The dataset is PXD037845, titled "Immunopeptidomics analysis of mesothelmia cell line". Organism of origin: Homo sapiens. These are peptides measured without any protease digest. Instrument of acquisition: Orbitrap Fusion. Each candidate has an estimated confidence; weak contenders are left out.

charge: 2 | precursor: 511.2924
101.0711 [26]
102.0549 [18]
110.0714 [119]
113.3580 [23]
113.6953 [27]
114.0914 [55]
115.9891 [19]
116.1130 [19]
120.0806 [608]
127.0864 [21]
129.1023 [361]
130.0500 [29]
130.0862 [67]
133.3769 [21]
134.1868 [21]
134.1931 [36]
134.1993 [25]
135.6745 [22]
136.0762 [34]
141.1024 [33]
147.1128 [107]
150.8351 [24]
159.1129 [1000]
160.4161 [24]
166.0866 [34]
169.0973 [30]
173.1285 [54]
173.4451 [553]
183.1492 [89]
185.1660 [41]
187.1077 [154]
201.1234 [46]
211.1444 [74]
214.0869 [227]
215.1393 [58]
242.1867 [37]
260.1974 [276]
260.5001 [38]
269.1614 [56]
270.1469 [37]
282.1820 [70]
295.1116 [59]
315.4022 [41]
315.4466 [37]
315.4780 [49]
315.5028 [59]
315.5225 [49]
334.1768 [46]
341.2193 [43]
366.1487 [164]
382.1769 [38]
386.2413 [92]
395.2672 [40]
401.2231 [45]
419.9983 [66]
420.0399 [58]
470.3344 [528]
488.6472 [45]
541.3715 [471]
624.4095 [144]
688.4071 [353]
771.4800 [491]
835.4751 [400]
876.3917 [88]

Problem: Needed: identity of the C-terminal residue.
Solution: Lysine, K.

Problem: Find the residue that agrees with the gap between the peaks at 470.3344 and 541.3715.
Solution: Observed difference: 71.0371. Matching residue: alanine (A). Residue mass: 71.0371.

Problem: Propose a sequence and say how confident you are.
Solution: SVFM[Oxidation]APILK (99%)

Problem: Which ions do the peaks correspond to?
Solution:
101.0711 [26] [unknown]
102.0549 [18] [unknown]
110.0714 [119] [unknown]
113.3580 [23] [unknown]
113.6953 [27] [unknown]
114.0914 [55] [unknown]
115.9891 [19] [unknown]
116.1130 [19] [unknown]
120.0806 [608] [Imm-F]
127.0864 [21] [unknown]
129.1023 [361] [y1-H2O]
130.0500 [29] [unknown]
130.0862 [67] [y1-NH3]
133.3769 [21] [unknown]
134.1868 [21] [unknown]
134.1931 [36] [unknown]
134.1993 [25] [unknown]
135.6745 [22] [unknown]
136.0762 [34] [unknown]
141.1024 [33] [unknown]
147.1128 [107] [y1]
150.8351 [24] [unknown]
159.1129 [1000] [a2]
160.4161 [24] [unknown]
166.0866 [34] [unknown]
169.0973 [30] [b2-H2O]
173.1285 [54] [unknown]
173.4451 [553] [unknown]
183.1492 [89] [int(PI-CO)]
185.1660 [41] [unknown]
187.1077 [154] [b2]
201.1234 [46] [unknown]
211.1444 [74] [int(PI)]
214.0869 [227] [unknown]
215.1393 [58] [unknown]
242.1867 [37] [y2-H2O]
260.1974 [276] [y2]
260.5001 [38] [unknown]
269.1614 [56] [unknown]
270.1469 [37] [unknown]
282.1820 [70] [int(API)]
295.1116 [59] [int(FM[Oxidation])]
315.4022 [41] [unknown]
315.4466 [37] [unknown]
315.4780 [49] [unknown]
315.5028 [59] [unknown]
315.5225 [49] [unknown]
334.1768 [46] [b3]
341.2193 [43] [unknown]
366.1487 [164] [int(FM[Oxidation]A)]
382.1769 [38] [unknown]
386.2413 [92] [unknown]
395.2672 [40] [int(APIL)]
401.2231 [45] [unknown]
419.9983 [66] [unknown]
420.0399 [58] [unknown]
470.3344 [528] [y4]
488.6472 [45] [unknown]
541.3715 [471] [y5]
624.4095 [144] [y6-CH4SO]
688.4071 [353] [y6]
771.4800 [491] [y7-CH4SO]
835.4751 [400] [y7]
876.3917 [88] [unknown]

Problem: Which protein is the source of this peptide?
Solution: Electrogenic sodium bicarbonate cotransporter 1 (SLC4A4, Q9Y6R1), residues 890 to 898.

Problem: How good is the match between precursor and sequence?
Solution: The mass error is +2.4 ppm, as the calculated m/z is 511.2912.

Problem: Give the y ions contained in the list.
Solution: y1, y2, y4, y5, y6 and y7.